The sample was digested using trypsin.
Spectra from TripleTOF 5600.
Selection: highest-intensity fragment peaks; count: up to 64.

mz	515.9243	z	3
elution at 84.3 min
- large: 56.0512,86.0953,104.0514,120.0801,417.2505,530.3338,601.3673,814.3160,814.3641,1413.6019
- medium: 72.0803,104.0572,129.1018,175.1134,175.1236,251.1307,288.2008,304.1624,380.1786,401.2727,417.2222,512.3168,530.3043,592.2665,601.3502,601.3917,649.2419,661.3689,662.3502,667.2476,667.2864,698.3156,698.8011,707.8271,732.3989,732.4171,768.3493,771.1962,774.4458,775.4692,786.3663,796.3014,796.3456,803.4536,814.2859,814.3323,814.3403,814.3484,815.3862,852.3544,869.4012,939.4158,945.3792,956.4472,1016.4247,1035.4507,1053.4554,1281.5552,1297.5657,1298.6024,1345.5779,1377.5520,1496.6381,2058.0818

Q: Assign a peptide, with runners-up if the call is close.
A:
1. EGTHGANFMALLER (confident)

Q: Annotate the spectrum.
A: 86.0953 = imm(L/I), 104.0514 = imm(M), 120.0801 = imm(F), 175.1236 = y1, 304.1624 = y2, 417.2505 = y3, 512.3168 = y4-H2O, 530.3338 = y4, 601.3673 = y5, 667.2864 = b7, 732.3989 = y6, 796.3456 = b8-H2O, 814.3484 = b8, 945.3792 = b9, 1016.4247 = b10

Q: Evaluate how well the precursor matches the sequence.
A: The calculated m/z comes out at 515.9208, for an error of +6.8 ppm.

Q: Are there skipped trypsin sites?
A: No.